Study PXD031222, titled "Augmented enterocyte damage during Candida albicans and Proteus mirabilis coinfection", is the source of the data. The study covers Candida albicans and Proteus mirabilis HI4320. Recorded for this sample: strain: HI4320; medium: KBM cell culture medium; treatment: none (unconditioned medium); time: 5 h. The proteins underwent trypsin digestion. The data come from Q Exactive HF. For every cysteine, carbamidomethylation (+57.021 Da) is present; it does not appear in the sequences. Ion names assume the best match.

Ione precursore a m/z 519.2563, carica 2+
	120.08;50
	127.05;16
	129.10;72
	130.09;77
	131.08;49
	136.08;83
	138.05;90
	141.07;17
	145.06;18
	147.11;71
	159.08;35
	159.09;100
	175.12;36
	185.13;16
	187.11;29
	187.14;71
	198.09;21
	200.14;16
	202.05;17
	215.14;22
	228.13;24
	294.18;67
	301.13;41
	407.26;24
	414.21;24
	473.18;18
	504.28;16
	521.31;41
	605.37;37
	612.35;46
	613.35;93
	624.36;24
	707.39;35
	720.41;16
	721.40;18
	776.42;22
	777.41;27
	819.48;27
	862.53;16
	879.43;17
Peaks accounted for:
120.08  immonium F
127.05  internal SG-18
129.10  y1-18
130.09  y1-17
131.08  a2
141.07  b2-18
145.06  internal SG
147.11  y1
159.08  b2
159.09  immonium W
198.09  b3-18
200.14  internal NL-28
228.13  internal NL
294.18  y2
301.13  internal WN
407.26  y3
414.21  internal WNL
473.18  internal GDWN
504.28  y4-17
521.31  y4
707.39  y5
879.43  y7
Possible peptides:
  ASGDWNLFK (0.99)
Mods: none; Precursor error: +0.2 ppm; Matched intensity: 55%; Backbone bonds with an ion: 6 of 8; Protein match: General stress response protein (PMI0360, B4EUU2); Protein positions: 6-14; Protein's organism: Proteus mirabilis; Measured neutral mass: 1036.498 Da; Order not shown by the fragments: A1-S2, G3-D4